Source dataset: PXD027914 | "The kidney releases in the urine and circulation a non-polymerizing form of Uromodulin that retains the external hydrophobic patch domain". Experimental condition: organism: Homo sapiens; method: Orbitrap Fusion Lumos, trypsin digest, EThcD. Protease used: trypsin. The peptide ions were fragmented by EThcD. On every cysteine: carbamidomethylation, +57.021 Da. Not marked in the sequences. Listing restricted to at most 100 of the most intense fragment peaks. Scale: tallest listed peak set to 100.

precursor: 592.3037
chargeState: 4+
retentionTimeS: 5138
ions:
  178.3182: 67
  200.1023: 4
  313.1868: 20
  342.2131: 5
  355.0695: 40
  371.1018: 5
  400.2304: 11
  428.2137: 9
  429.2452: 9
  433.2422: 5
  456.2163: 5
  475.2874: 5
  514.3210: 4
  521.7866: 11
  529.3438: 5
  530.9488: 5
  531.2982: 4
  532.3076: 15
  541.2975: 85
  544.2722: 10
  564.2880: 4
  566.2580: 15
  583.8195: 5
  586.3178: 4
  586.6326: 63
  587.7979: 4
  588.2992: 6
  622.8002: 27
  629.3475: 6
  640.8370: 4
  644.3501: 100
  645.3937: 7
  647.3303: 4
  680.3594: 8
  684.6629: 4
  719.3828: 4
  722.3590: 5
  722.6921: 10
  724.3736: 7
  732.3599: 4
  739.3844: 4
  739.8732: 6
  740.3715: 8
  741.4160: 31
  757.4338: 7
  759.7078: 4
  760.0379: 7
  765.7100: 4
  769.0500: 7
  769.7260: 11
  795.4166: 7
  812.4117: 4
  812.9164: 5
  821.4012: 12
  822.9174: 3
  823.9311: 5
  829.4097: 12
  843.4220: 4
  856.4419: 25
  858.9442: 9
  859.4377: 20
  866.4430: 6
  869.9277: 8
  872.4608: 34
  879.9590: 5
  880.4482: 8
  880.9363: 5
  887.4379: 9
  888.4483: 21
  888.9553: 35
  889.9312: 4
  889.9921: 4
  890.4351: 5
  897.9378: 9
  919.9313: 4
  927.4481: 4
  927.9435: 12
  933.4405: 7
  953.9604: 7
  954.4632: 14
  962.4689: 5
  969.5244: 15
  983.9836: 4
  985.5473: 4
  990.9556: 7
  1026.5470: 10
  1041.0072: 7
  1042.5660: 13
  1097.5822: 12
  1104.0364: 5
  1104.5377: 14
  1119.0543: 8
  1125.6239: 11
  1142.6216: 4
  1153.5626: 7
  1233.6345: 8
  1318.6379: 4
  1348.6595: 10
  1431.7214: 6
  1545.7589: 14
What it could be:
1. ELLRDPYWPLHADDDLGGRK [90%]
Modifications: none
Theoretical neutral mass: 2365.1815 Da
Precursor error: +1.8 ppm
Matched intensity: 12%
Stretches of unproven order: E1-R4, D5-P6, P9-H11, A12-D13
Marked peaks:
m/z 647.3303: y12++
m/z 740.3715: y13++
m/z 927.9435: y16++
m/z 514.3210: z5
m/z 629.3475: z6
m/z 732.3599: z13++
m/z 919.9313: z16++
m/z 529.3438: c4
m/z 741.4160: c6
m/z 719.3828: c11++
m/z 812.4117: c13++
m/z 869.9277: c14++
m/z 927.4481: c15++
m/z 983.9836: c16++
m/z 1041.0072: c18++
m/z 1119.0543: c19++
m/z 400.2304: y4-NH3
m/z 1153.5626: b9-NH3
m/z 587.7979: precursor-H2O++++
m/z 812.9164: c13++ iso1
Likely interfering peptide: AAGIDIPFPQR (2+), giving b3 200.1023, b4 313.1868, b5 428.2137, b6 541.2975, y5 644.3501, y6 757.4338, y7 872.4608, y8 985.5473, y9 1042.5660